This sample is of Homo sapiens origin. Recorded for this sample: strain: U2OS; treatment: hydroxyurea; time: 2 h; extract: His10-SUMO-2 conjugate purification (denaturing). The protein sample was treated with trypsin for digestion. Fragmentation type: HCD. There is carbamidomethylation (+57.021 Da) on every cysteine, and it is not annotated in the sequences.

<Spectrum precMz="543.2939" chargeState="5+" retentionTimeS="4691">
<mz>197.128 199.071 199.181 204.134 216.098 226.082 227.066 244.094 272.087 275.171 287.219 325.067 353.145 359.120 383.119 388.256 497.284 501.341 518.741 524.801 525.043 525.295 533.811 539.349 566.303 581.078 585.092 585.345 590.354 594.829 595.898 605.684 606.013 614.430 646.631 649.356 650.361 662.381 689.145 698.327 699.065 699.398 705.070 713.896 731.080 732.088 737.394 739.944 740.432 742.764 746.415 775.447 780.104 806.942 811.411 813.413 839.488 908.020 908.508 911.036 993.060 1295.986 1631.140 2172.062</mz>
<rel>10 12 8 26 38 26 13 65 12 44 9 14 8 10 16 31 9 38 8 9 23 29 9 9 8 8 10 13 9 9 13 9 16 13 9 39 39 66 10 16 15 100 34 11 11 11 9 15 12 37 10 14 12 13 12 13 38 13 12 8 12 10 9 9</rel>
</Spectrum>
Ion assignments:
204.134 → y2 +GK
275.171 → y3 +A
388.256 → y4 +L
501.341 → y5 +L
614.430 → y6 +L
539.349 → y10++
595.898 → y11++ +L
739.944 → y13++ +CQ
775.447 → y14++ +A
839.488 → y15++ +Q
908.020 → y16++ +H
605.684 → y16+++
993.060 → y18++ +GL
662.381 → y18+++
705.070 → y19+++ +Q
742.764 → y20+++ +I
244.094 → b2 +NE
359.120 → b3 +D
813.413 → b21+++
226.082 → b2-H2O
227.066 → b2-NH3
216.098 → a2
606.013 → y16+++ iso1
Leading candidate: NEDQIQGLHQACQLARHVLLLAGK (near certain, 99%)
Modified residues: only the fixed ones
Mass error: +1.5 ppm
Intensity explained: 49%
Backbone bonds with an ion: 16 of 23
Protein: Methionine aminopeptidase 1D, mitochondrial (METAP1D, Q6UB28)
Residues: 90-113
Organism: Homo sapiens